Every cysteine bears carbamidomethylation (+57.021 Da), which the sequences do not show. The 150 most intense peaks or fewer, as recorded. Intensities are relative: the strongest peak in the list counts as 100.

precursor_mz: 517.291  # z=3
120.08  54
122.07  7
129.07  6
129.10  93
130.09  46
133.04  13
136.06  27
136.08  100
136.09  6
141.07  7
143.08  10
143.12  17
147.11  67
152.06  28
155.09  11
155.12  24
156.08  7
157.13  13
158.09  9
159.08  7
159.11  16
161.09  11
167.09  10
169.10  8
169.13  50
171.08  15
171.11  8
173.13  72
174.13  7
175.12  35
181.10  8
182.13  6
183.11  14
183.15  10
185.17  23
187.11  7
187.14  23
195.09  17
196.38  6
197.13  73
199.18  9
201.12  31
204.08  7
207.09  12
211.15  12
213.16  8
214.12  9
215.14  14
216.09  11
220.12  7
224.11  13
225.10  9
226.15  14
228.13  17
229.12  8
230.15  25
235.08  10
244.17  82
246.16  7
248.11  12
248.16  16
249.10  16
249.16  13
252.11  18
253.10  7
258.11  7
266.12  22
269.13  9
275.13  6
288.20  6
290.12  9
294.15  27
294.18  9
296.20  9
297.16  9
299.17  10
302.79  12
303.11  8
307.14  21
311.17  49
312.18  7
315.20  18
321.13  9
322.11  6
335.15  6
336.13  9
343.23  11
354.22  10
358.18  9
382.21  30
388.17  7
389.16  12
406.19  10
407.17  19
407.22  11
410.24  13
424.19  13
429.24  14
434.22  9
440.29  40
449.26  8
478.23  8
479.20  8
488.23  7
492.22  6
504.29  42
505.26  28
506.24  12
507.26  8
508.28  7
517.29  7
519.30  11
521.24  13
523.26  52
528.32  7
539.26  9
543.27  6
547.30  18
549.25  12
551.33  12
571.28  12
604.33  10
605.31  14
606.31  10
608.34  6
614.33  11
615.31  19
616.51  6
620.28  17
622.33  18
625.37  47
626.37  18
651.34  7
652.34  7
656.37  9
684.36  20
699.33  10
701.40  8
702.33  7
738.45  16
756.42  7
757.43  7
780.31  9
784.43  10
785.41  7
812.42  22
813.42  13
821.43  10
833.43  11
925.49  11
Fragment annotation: y1 = 147.11, y2 = 244.17, y3 = 315.20, y4 = 429.24, y5 = 528.32, y6 = 625.37, y7 = 738.45, b2 = 197.13, b3 = 296.20, b4 = 410.24, b5 = 547.30, b6 = 684.36, b7 = 812.42, b8 = 925.49, y1-H2O = 129.10, y1-NH3 = 130.09, y2-H2O = 226.15, y6-NH3 = 608.34, a2 = 169.13, a5 = 519.30, internal-PVN = 311.17, internal-PVNA = 382.21, internal-VNHH = 488.23, internal-PVN M+1 = 312.18, y6 M+1 = 626.37, b7 M+1 = 813.42
Matches:
1. (+26.02)-LGVNHHQIPVNAPK, 0.90
PTMs: an acetaldehyde adduct on the N-terminus; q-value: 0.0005; Observed mass: 1548.851 Da

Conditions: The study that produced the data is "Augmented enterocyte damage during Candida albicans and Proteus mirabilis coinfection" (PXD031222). The study's record names Candida albicans and Proteus mirabilis HI4320. Conditions of this sample: strain: HI4320; medium: KBM cell culture medium; treatment: none (unconditioned medium); time: 5 h. Enzyme used for proteolysis: trypsin. Tandem mass spectra were obtained on Q Exactive HF.